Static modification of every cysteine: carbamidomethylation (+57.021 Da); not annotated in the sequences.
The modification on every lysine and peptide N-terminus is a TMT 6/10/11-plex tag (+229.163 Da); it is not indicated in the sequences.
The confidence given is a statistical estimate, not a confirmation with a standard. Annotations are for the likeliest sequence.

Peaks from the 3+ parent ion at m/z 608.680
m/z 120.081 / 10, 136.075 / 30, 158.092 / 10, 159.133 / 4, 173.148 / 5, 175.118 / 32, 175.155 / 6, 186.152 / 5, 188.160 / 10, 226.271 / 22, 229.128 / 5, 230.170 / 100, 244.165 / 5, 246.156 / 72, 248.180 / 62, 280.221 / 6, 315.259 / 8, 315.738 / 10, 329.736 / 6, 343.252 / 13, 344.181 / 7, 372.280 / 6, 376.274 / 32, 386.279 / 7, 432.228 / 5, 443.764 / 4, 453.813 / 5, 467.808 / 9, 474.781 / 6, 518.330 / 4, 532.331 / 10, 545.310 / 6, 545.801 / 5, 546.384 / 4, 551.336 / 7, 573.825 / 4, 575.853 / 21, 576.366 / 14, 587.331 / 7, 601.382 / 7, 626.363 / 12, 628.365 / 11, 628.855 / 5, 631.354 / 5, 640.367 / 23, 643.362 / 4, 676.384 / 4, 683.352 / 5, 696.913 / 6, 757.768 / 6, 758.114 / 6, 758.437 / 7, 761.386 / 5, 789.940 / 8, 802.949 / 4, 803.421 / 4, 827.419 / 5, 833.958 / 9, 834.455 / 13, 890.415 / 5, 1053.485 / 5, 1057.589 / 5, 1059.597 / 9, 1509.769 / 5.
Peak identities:
- 136.075: imm(Y)
- 158.092: y1-NH3+
- 175.118: y1+
- 229.128: y2-NH3+
- 230.170: whole tag
- 246.156: y2+
- 329.736: b2++
- 386.279: b3++
- 467.808: b4++
- 532.331: b5++
- 545.310: y5+
- 575.853: b6++
- 631.354: b7-H2O++
- 640.367: b7++
- 696.913: b8++
- 761.386: y7+
- 789.940: b10++
- 890.415: y8+
- 1053.485: y9+
Top hit: KALYESELADAR
How sure: 0.99
Competing matches: none
Modifications: only the fixed ones
Formula: C75[13C]8H136N18[15N]2O25
Matched intensity: 48%
Backbone bonds with an ion: 9 of 11
Species: Homo sapiens
Precursor neutral mass: 1823.018 Da
Peptide ends: one end was not made by the enzyme
Residues the ladder does not order: K1-A2, A9-D10

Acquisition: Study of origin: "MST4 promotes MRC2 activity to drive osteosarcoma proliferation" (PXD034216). Material from Homo sapiens was analysed. The sample: strain: SaOS-2; material: osteosarcoma cells; tmt mix: MST4 overexpression and empty vector control, three replicates each. Enzyme: trypsin. Mass spectrometer Orbitrap Fusion, fragmentation HCD.